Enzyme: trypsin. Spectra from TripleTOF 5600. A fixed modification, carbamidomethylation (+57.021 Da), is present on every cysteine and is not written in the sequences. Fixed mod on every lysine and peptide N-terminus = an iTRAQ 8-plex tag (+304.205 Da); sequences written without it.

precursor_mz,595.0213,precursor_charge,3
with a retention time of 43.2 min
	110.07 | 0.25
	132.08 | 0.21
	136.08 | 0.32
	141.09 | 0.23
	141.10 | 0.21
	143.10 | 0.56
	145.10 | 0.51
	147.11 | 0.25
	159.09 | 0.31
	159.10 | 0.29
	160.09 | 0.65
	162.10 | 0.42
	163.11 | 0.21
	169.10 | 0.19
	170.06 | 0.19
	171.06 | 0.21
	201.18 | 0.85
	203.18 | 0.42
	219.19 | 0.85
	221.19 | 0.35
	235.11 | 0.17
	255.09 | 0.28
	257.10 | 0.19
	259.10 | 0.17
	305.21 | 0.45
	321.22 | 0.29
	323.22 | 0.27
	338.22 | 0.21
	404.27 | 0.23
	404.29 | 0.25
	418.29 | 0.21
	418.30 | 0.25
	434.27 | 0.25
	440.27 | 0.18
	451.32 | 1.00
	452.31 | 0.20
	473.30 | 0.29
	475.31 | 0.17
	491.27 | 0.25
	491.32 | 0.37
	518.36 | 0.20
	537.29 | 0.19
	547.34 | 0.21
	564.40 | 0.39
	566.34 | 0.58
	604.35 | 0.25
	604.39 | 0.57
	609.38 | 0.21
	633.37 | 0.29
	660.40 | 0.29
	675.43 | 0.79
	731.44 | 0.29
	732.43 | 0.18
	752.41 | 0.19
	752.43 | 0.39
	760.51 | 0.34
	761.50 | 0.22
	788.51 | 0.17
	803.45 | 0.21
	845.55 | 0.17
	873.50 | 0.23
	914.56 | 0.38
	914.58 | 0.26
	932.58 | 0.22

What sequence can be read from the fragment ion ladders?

At charge 3+, a precursor m/z of 595.0213 gives a neutral mass of 1782.042 Da.

The y ions, taken from the C-terminus, build up from water plus a proton (19.018):
y1 451.32: +432.30 = K(+304.21)
y2 566.34: +115.02 = D
y3 752.43: +186.09 = W
From the last y ion up to MH+: 1030.62 = an unassigned stretch

b-ion ladder, read starting at the N-terminus, from a single proton (1.007):
b1 404.29: +403.28 = V with the terminal +304.21
b2 491.32: +87.03 = S
b3 604.39: +113.07 = L/I
b4 675.43: +71.04 = A
b5 788.51: +113.08 = L/I
b6 845.55: +57.04 = G
b7 932.58: +87.03 = S

The complement of y 752.43 lies 99.05 from b 932.58: V

The match is the peptide VSLALGSVWDK. Its calculated mass is 1782.050 Da. The mass differences alone cannot distinguish L from I.

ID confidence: near certain, 99%
Explained peaks: 451.32 (y1) | 675.43 (b4) | 566.34 (y2) | 604.39 (b3) | 305.21 (whole tag) | 752.43 (y3) | 914.56 (b7-H2O) | 491.32 (b2) | 159.09 (immonium W) | 473.30 (b2-H2O) | 404.29 (b1) | 932.58 (b7) | 845.55 (b6) | 788.51 (b5)